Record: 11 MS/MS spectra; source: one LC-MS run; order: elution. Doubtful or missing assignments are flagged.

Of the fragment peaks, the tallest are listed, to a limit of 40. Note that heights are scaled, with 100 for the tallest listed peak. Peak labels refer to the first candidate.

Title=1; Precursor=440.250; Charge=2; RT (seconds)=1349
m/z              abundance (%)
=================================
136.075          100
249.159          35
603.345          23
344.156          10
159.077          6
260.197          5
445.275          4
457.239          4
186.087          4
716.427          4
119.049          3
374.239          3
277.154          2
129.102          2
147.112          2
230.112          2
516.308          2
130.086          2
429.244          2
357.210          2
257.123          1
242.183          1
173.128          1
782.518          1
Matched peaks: 147.112 y1 +K; 260.197 y2 +I; 374.239 y3 +N; 445.275 y4 +A; 516.308 y5 +A; 603.345 y6 +S; 716.427 y7 +L; 277.154 b2 +YL; 129.102 y1-H2O; 130.086 y1-NH3; 242.183 y2-H2O; 357.210 y3-NH3; 249.159 a2; 159.077 internal SA; 186.087 internal AN; 230.112 internal SAA; 257.123 internal AAN; 344.156 internal SAAN; 136.075 imm(Y)
Rank 1: YLSAANIK, 99%

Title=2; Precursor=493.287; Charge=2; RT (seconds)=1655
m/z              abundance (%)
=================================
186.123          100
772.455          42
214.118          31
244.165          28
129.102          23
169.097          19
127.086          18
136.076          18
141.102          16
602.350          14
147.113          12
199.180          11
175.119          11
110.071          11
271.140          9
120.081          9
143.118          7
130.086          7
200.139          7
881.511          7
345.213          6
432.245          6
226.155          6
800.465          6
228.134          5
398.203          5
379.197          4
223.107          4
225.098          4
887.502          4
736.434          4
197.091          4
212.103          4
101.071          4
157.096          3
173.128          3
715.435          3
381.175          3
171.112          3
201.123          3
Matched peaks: 147.113 y1 +K; 244.165 y2 +P; 345.213 y3 +T; 432.245 y4 +S; 602.350 y6 +GL; 715.435 y7 +L; 772.455 y8 +G; 214.118 b2 +NV; 271.140 b3 +G; 129.102 y1-H2O; 130.086 y1-NH3; 226.155 y2-H2O; 197.091 b2-NH3; 186.123 a2; 143.118 internal GL-CO; 157.096 internal VG; 171.112 internal GL; 173.128 internal LS-CO; 201.123 internal LS; 228.134 internal GLG
Rank 1: NVGLGLSTPK, 75%; another sequence or form, 25%

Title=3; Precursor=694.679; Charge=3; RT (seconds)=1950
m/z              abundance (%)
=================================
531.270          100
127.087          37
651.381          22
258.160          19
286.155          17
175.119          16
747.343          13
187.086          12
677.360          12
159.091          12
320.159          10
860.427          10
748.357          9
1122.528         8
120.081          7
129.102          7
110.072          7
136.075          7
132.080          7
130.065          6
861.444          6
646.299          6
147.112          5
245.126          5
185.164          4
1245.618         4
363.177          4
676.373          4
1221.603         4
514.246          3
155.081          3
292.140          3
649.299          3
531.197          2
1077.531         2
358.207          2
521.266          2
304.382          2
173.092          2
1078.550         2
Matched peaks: 175.119 y1 +R; 531.270 y5; 646.299 y6 +D; 747.343 y7 +T; 860.427 y8 +L; 1245.618 y13; 286.155 b2 +VW; 1122.528 b12; 1221.603 b13 +V; 514.246 y5-NH3; 258.160 a2; 127.087 internal PG-CO; 155.081 internal PG; 173.092 internal AT; 292.140 internal PGH; 363.177 internal PGHA; 110.072 imm(H); 159.091 imm(W)
Rank 1: VWSTPGHATGGAVLTDPGAMR via the M+1 peak, 90%

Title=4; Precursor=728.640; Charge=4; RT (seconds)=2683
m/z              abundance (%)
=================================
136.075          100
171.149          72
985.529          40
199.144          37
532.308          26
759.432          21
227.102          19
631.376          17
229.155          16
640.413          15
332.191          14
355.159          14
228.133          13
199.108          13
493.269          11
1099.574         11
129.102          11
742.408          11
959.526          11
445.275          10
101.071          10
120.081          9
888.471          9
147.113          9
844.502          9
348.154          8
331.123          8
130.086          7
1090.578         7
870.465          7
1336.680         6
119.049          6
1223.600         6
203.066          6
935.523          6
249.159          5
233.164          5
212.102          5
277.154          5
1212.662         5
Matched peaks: 147.113 y1 +K; 332.191 y3 +GQ; 445.275 y4 +L; 532.308 y5 +S; 631.376 y6 +V; 759.432 y7 +Q; 888.471 y8 +E; 985.529 y9 +P; 493.269 y9²⁺; 1099.574 y10 +N; 1212.662 y11 +L; 199.144 b2 +VV; 129.102 y1-H2O; 130.086 y1-NH3; 742.408 y7-NH3; 870.465 y8-H2O; 171.149 a2; 199.108 internal PE-CO; 203.066 internal SD; 212.102 internal NP; 227.102 internal PE; 228.133 internal NL; 249.159 internal LY-CO; 277.154 internal LY; 331.123 internal SDQ; 355.159 internal PEQ; 101.071 imm(Q); 136.075 imm(Y)
Rank 1: VVSDQAGLLVHTSNLYLNPEQVSLGQK via the M+2 peak, 85%; another sequence or form, 15%

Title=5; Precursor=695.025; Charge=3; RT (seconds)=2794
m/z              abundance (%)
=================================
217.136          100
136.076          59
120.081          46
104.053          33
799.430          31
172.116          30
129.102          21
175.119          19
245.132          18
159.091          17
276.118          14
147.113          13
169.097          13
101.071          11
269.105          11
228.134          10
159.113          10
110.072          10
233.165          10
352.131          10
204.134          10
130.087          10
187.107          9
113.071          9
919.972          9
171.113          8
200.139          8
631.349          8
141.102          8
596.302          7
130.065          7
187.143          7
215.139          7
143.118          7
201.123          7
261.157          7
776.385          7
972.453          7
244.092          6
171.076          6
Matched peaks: 147.113 y1 +K; 204.134 y2 +G; 631.349 y6; 799.430 y8 +PA; 352.131 b3 +GMY; 129.102 y1-H2O; 130.087 y1-NH3; 187.107 y2-NH3; 244.092 internal ADG; 596.302 internal PALQAD; 101.071 imm(Q); 104.053 imm(M); 136.076 imm(Y)
Rank 1: GMYLGYDQAVALPALQADGK via the M+2 peak, 65%; another sequence or form, 35%

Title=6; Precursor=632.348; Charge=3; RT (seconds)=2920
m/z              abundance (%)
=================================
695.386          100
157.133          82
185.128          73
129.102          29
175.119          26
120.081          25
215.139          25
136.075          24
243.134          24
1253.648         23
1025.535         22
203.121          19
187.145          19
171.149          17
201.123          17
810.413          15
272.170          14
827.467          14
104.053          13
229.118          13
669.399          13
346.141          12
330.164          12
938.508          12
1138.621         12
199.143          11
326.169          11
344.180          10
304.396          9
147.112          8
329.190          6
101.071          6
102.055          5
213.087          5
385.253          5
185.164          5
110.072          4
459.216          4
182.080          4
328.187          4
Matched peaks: 175.119 y1 +R; 695.386 y5; 810.413 y6 +D; 938.508 y7 +K; 1025.535 y8 +S; 1138.621 y9 +L; 1253.648 y10 +D; 185.128 b2 +LA; 157.133 a2; 187.145 internal TI-CO; 201.123 internal LS; 213.087 internal DP; 215.139 internal TI; 229.118 internal ID; 243.134 internal LE; 326.169 internal LET-H2O; 330.164 internal TID; 344.180 internal LET; 102.055 imm(E); 120.081 imm(F); 136.075 imm(Y)
Rank 1: LALETIDLSKDPYFLR via the M+1 peak, 99%

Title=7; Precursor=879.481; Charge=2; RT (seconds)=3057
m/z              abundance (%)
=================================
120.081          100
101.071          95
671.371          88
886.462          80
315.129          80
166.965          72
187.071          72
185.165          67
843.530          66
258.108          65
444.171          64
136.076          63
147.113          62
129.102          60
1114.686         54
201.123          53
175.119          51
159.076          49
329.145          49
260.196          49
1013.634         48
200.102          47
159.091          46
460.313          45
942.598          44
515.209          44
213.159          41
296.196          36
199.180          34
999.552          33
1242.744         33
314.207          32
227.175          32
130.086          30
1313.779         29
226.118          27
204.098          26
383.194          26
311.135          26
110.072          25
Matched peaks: 147.113 y1 +K; 260.196 y2 +L; 460.313 y4 +TV; 843.530 y8; 942.598 y9 +V; 1013.634 y10 +A; 1114.686 y11 +T; 1242.744 y12 +Q; 1313.779 y13 +A; 187.071 b2 +DA; 315.129 b3 +Q; 444.171 b4 +E; 515.209 b5 +A; 129.102 y1-H2O; 130.086 y1-NH3; 159.076 a2; 296.196 internal LTV-H2O; 311.135 internal AQE-H2O; 314.207 internal LTV; 329.145 internal AQE; 101.071 imm(Q)
Rank 1: DAQEAQTAVAQALTVLK via the M+1 peak, 99%

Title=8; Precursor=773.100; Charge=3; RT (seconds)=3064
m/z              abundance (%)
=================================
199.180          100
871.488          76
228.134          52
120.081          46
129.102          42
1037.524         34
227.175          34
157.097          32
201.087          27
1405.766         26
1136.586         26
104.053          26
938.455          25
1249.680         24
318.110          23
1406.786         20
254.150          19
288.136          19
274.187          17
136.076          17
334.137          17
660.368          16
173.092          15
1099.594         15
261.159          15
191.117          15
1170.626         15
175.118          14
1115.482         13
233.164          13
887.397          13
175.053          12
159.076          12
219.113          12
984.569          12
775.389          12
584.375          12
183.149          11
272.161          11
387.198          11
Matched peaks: 175.118 y1 +R; 274.187 y2 +V; 660.368 y5 +KEE; 775.389 y6 +D; 938.455 y7 +Y; 1037.524 y8 +V; 1136.586 y9 +V; 1249.680 y10 +L; 1405.766 y12 +GV; 227.175 b2 +LL; 199.180 a2; 228.134 internal GIG; 254.150 internal LGT-H2O; 272.161 internal LGT; 136.076 imm(Y)
Rank 1: LLGTLDQGIGVLVVYDKEEVR via the M+1 peak, 99%

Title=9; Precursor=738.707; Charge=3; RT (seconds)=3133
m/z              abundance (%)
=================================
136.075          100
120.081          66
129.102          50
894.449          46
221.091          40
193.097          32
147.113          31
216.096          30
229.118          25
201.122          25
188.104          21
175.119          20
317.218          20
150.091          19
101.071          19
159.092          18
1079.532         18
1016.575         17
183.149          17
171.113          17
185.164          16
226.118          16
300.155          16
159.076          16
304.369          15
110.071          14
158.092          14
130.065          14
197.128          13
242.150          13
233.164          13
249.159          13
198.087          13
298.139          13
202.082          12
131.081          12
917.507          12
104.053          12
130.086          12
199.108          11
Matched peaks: 147.113 y1 +K; 317.218 y3 +GL; 894.449 y8; 1079.532 y10 +NA; 216.096 b2 +NT; 129.102 y1-H2O; 130.086 y1-NH3; 198.087 b2-H2O; 188.104 a2; 300.155 internal PTT; 136.075 imm(Y)
Rank 1: NTIDSLVDYINAPTTYDGLK via the M+1 peak, 90%

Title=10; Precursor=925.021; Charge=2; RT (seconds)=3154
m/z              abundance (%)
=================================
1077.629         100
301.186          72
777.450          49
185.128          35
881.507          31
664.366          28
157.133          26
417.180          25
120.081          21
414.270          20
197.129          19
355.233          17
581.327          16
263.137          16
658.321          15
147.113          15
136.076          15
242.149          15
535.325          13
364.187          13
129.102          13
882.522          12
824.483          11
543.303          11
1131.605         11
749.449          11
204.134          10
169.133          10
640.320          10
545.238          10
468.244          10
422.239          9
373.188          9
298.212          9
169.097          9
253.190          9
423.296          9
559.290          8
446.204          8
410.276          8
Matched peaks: 147.113 y1 +K; 204.134 y2 +G; 301.186 y3 +P; 414.270 y4 +L; 824.483 y8; 881.507 y9 +G; 1077.629 y11 +PV; 185.128 b2 +AI; 298.212 b3 +L; 355.233 b4 +G; 658.321 b7 +MDG; 129.102 y1-H2O; 157.133 a2; 169.097 internal PA; 169.133 internal PV-CO; 197.129 internal PV; 417.180 internal LGMD; 422.239 internal PVGPA; 535.325 internal PVGPAL
Rank 1: AILGMDGLPVGPALELPGK via the M+1 peak, 99%

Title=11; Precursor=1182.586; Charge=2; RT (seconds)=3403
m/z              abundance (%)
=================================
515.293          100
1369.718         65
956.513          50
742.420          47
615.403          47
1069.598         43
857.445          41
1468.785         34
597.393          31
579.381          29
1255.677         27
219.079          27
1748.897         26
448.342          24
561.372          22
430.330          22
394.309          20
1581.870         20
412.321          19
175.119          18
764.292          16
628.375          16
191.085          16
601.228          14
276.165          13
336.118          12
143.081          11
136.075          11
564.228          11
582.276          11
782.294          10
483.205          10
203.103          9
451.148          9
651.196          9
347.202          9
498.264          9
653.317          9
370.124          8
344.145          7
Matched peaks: 175.119 y1 +R; 276.165 y2 +T; 347.202 y3 +A; 515.293 y5 +PA; 628.375 y6 +L; 742.420 y7 +N; 857.445 y8 +D; 956.513 y9 +V; 1069.598 y10 +I; 1255.677 y11 +W; 1369.718 y12 +N; 1468.785 y13 +V; 1581.870 y14 +L; 219.079 b2 +SM; 782.294 b7; 498.264 y5-NH3; 601.228 b6-H2O; 764.292 b7-H2O; 191.085 a2; 143.081 internal AA; 336.118 internal DGY; 344.145 internal IDD; 451.148 internal DDGY; 136.075 imm(Y)
Rank 1: SMIDDGYLVNWIVDNLPAATR via the M+1 peak, 99%

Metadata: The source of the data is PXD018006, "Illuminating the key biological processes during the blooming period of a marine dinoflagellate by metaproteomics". organism=Prorocentrum donghaiense. Trypsin digestion, Strata-X C18 desalting, high-pH reversed-phase fractionation into 10 fractions, each analysed twice by nano-LC-MS/MS on a Q Exactive HF, data-dependent top-30 acquisition, label-free. Peptides were generated by digestion with trypsin. Measured on Q Exactive HF (HCD).